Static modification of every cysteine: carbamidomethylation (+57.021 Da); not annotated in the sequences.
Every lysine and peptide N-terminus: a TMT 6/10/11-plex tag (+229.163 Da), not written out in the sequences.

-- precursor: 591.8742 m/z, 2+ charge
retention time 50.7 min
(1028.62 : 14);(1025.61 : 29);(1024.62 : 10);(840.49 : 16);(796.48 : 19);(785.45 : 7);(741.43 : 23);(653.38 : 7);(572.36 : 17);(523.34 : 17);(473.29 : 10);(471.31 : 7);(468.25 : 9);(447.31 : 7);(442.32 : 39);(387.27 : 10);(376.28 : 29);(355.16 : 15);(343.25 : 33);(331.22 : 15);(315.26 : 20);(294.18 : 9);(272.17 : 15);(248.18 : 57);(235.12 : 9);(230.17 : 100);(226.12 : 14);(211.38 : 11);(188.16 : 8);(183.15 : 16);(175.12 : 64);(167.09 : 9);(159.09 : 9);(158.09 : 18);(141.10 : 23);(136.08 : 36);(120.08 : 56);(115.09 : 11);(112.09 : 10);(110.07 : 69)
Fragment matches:
- y1, 175.12
- y3, 387.27
- y6, 741.43
- y7, 840.49
- b1, 343.25
- b2, 442.32
- b5, 796.48
- y1-NH3, 158.09
- a1, 315.26
- int. PQE, 355.16
- int. PQEL, 468.25
- imm(R-NH3), 112.09
- cleaved tag, 230.17
Putative IDs:
1) IVPQELVR 99%
Mods: only the fixed ones; Formula: C51[13C]4H96N13[15N]O14; Explained intensity: 42%; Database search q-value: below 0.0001; Source protein: 2,3-bisphosphoglycerate-independent phosphoglycerate mutase (gpmI, Q31R18); Organism: Synechococcus elongatus; Measured neutral mass: 1181.734 Da; Order not shown by the fragments: P3-E5, L6-V7

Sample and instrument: Sample source (organism): Synechococcus elongatus PCC 7942 = FACHB-805. Protein pellets digested with trypsin in ammonium bicarbonate/trifluoroethanol after TCEP/iodoacetamide; C18 StageTip cleanup; TMT labelling, pooled, SepPak cleanup; nanoLC C18 125 min gradient; Q Exactive HF-X, top-10 HCD. The peptides come from proteins digested with trypsin.